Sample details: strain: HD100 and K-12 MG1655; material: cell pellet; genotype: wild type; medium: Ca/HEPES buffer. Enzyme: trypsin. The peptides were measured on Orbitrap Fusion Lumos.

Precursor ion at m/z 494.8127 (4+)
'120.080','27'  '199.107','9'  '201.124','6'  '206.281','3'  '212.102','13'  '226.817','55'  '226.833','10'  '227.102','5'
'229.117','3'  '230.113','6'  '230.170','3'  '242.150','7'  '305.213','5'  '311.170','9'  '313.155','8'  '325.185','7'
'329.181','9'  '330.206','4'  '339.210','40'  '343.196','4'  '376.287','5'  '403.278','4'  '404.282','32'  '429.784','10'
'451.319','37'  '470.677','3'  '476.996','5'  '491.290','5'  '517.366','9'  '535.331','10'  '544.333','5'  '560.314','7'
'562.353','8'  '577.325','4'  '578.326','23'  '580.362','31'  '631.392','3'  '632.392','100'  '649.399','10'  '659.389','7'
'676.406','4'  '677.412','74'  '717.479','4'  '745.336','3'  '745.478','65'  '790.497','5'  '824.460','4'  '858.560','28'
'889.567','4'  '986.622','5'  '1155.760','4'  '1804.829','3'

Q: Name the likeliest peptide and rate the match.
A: [TMTpro]-VLDLLQTVIPEK[TMTpro] [99%]

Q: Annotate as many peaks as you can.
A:
PE-CO internal 199.107
TV internal 201.124
QT-H2O internal 212.102
PE internal 227.102
LD internal 229.117
QT internal 230.113
LQ internal 242.150
intact tag 305.213
QTV-H2O internal 311.170
LQT-H2O internal 325.185
QTV internal 329.181
y3-H2O++ 330.206
y3++ 339.210
LQT internal 343.196
a1+ 376.287
b1+ 404.282
y1+ 451.319
b2+ 517.366
y2-H2O+ 562.353
y2+ 580.362
b3+ 632.392
y3+ 677.412
a4+ 717.479
b4+ 745.478
y4+ 790.497
b5+ 858.560
y5+ 889.567
b6+ 986.622